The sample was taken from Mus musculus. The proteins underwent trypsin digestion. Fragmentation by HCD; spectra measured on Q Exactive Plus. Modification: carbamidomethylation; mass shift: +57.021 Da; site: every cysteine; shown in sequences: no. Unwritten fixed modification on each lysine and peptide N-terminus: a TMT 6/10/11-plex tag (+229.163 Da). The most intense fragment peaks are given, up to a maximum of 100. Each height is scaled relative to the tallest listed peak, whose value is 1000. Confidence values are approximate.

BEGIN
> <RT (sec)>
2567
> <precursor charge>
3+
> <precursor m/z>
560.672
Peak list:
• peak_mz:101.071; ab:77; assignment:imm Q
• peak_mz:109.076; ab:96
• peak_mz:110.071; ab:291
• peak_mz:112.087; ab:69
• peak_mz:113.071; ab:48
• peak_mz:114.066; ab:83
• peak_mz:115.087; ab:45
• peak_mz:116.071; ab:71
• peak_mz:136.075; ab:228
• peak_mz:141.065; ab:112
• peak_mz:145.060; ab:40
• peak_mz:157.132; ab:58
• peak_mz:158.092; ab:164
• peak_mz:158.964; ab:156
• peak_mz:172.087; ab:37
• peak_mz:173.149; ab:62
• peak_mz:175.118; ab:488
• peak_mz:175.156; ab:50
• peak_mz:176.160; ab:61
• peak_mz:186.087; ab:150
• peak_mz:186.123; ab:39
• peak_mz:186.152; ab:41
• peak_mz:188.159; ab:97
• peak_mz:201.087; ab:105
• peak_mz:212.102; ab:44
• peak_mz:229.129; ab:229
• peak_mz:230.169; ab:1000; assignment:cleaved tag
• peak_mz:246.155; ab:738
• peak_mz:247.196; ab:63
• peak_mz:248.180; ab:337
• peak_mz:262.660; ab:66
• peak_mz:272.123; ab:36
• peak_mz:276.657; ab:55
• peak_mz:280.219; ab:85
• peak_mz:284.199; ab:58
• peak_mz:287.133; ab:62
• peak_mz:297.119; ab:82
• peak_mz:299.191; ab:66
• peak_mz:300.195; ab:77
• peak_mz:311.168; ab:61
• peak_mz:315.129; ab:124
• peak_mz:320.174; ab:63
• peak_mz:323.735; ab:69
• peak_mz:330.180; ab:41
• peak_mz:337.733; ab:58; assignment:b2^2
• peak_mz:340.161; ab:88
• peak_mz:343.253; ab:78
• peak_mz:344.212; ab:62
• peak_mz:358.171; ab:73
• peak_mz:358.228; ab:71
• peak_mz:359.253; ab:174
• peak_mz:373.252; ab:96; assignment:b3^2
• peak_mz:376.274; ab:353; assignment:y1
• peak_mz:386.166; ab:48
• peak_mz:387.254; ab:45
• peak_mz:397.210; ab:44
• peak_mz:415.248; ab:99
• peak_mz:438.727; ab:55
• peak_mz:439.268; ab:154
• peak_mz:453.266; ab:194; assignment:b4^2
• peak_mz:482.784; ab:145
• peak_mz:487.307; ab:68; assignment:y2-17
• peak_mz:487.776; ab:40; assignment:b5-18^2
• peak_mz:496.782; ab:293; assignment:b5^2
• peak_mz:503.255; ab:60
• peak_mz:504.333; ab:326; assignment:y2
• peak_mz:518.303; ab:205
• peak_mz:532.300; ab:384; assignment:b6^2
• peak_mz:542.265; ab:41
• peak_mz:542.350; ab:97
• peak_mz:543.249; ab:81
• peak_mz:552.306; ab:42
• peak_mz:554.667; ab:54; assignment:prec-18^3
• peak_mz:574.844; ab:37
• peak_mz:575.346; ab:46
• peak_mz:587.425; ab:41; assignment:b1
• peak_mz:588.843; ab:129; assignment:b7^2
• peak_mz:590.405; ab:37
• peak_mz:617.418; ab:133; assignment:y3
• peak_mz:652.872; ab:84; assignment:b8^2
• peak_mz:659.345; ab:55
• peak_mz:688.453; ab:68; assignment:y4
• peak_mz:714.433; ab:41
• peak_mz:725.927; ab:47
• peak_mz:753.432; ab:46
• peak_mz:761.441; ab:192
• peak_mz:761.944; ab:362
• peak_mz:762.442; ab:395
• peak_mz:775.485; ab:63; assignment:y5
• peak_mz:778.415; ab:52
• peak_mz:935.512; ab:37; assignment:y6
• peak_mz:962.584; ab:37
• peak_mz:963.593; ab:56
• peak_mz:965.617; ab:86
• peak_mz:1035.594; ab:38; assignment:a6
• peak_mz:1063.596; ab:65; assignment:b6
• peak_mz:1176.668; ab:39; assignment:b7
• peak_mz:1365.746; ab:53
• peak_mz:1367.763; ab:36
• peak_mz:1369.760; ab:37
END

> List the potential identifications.
KSACSAIQK - confident, 99%

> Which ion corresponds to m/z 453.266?
That peak, m/z 453.266, is b4^2: the first 4 residues (KSAC), charge 2+.

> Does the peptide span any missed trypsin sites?
Number missed: 1, directly after K1.

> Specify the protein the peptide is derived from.
von Willebrand factor A domain-containing protein 5A (Vwa5a, Q99KC8), residues 656 to 664.